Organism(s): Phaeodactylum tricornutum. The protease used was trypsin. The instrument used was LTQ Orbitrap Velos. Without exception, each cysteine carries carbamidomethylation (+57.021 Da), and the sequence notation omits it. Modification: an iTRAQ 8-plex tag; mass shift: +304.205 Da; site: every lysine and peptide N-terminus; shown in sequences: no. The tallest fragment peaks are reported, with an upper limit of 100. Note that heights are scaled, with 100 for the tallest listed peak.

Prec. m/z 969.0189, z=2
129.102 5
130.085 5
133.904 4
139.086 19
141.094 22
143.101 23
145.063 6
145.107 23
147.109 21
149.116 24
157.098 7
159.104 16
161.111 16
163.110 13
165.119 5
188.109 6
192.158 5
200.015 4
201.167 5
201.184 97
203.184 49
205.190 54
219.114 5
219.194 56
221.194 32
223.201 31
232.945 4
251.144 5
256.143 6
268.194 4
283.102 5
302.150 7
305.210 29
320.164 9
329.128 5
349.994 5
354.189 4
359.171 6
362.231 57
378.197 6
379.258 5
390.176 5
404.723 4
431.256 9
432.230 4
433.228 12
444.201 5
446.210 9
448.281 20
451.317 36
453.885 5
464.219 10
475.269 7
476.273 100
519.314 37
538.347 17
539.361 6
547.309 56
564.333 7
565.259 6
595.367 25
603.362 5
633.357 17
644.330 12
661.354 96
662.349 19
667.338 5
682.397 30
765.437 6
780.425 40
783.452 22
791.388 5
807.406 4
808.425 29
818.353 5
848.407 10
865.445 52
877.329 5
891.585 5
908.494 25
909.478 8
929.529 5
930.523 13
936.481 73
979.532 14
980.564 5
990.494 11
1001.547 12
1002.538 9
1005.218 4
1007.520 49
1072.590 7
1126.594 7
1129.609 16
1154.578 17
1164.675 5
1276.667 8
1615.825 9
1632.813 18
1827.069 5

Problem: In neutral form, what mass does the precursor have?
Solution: Evaluating 2 × (m/z − 1.00728) gives 1936.023 Da.

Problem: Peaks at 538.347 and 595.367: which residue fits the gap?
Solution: Subtraction gives 57.020, which matches the residue mass of glycine (G) (57.021).

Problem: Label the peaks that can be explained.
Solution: 451.317 is y1, 538.347 is y2, 595.367 is y3, 682.397 is y4, 783.452 is y5, 930.523 is y6, 1001.547 is y7, 1072.590 is y8, 1129.609 is y9, 1276.667 is y10, 362.231 is b1, 476.273 is b2, 547.309 is b3, 661.354 is b4, 808.425 is b5, 865.445 is b6, 936.481 is b7, 1007.520 is b8, 1154.578 is b9, 765.437 is y5-H2O, 644.330 is b4-NH3, 791.388 is b5-NH3, 848.407 is b6-NH3, 990.494 is b8-NH3, 448.281 is a2, 519.314 is a3, 633.357 is a4, 780.425 is a5, 1126.594 is a9, 390.176 is internal-ANFG, 305.210 is tag ion

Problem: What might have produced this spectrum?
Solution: GNANFGAAFTSGSK
ID confidence: 0.99